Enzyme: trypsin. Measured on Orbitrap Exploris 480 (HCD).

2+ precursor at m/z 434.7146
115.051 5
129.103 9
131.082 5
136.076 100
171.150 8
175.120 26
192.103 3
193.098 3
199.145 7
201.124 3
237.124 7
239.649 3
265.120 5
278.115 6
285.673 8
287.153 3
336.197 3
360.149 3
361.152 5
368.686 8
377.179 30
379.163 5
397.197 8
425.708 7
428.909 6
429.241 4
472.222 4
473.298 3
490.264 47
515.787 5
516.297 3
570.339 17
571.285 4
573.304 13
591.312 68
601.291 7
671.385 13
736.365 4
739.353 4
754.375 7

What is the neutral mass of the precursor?
The m/z less the proton mass (1.00728), all multiplied by 2, is 867.415 Da.

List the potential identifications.
GGYTLSDR 0.99

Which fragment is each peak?
ion	m/z
b2	115.051
imm Y	136.076
y1	175.120
int LS	201.124
y4-NH3++	237.124
int YT	265.120
b3	278.115
y5-H2O++	287.153
y3-NH3	360.149
b4-H2O	361.152
y6-H2O++	368.686
y3	377.179
b4	379.163
y7-H2O++	397.197
prec-H2O++	425.708
y4	490.264
y5-H2O	573.304
y5	591.312
y6-H2O	736.365
y6	754.375

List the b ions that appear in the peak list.
b2, b3 and b4.